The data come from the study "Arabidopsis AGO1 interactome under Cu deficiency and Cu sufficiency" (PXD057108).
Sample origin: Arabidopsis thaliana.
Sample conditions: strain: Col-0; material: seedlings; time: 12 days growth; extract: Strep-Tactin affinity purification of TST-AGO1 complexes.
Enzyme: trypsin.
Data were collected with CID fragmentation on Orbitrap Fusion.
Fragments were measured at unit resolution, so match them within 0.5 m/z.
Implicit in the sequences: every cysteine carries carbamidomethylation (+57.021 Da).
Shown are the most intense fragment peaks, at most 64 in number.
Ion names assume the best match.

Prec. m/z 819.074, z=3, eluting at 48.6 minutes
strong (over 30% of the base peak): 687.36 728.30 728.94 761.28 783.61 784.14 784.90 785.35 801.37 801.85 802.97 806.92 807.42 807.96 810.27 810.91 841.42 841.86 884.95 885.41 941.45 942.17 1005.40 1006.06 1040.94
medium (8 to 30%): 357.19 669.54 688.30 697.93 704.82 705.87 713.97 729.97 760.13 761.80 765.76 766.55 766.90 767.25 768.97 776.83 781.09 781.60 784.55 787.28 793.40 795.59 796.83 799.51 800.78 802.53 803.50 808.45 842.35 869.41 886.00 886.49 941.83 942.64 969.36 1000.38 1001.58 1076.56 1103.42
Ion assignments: y17++ at 885.41 | y14++ at 728.30 | y15++ at 785.35 | y22+++ at 761.28 | y16++ at 841.42 | y18++ at 941.45 | y19++ at 1005.40 | b7+ at 687.36 | y20++ at 1040.94 | b9-H2O+ at 869.41 | b16++ at 787.28 | b10+ at 1000.38 | b4-H2O+ at 357.19 | y21++ at 1076.56
Suggested sequence: SSEAAQLSLLPSVSDSSHASQPTR
Match probability: 90%
Chemical formula: C101H167N31O40; Intensity explained: 28%; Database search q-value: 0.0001; Residues whose order the peaks leave open: P11-S16, S17-R24